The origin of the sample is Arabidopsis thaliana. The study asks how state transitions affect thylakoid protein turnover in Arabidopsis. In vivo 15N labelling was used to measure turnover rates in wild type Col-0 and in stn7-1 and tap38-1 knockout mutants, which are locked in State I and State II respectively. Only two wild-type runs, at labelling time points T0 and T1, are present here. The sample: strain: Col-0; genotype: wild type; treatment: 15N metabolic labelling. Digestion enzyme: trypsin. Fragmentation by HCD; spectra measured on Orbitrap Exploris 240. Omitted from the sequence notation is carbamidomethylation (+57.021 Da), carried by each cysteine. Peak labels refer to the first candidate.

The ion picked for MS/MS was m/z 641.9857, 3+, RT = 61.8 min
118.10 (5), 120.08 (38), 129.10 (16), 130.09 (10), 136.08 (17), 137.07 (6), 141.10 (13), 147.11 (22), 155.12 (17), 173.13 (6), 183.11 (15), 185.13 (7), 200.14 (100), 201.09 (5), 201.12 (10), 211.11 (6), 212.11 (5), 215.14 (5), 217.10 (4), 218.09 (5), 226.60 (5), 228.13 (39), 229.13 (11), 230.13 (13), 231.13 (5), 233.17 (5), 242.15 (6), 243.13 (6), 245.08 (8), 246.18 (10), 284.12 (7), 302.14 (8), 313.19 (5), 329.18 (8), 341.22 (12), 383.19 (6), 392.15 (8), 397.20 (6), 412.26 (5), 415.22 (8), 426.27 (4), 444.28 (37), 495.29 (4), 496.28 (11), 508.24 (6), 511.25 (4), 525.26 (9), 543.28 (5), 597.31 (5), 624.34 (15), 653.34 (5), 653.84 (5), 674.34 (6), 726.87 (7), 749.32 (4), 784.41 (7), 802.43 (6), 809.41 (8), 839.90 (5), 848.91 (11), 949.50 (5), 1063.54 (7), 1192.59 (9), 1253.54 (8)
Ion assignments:
* 120.08 = imm F
* 129.10 = y(1)-H2O
* 130.09 = y(1)-NH3
* 147.11 = y(1)
* 173.13 = internal TV-CO
* 183.11 = internal TV-H2O
* 200.14 = a(2)
* 201.12 = internal TV
* 211.11 = b(2)-NH3
* 215.14 = internal IE-CO
* 228.13 = b(2)
* 243.13 = internal IE
* 245.08 = internal ED
* 246.18 = y(2)
* 329.18 = a(3)
* 392.15 = internal EDF
* 426.27 = y(4)-H2O
* 444.28 = y(4)
* 653.34 = y(11)++
* 653.84 = y(11)++ isotope
* 674.34 = y(6)
* 726.87 = y(12)++
* 802.43 = y(7)
* 839.90 = y(14)-H2O++
* 848.91 = y(14)++
* 949.50 = y(8)
* 1063.54 = y(9)
* 1192.59 = y(10)
Top candidate: NIEDFLENFKDDPTVK
Confidence in the match: very strong, 99%
Modified residues: none; Error: +4.7 ppm; Matched intensity: 60%; Bond coverage: 11 of 15; Precursor neutral mass: 1922.935 Da; Order not fixed by the main ion series: N1-I2, E3-D4, P13-T14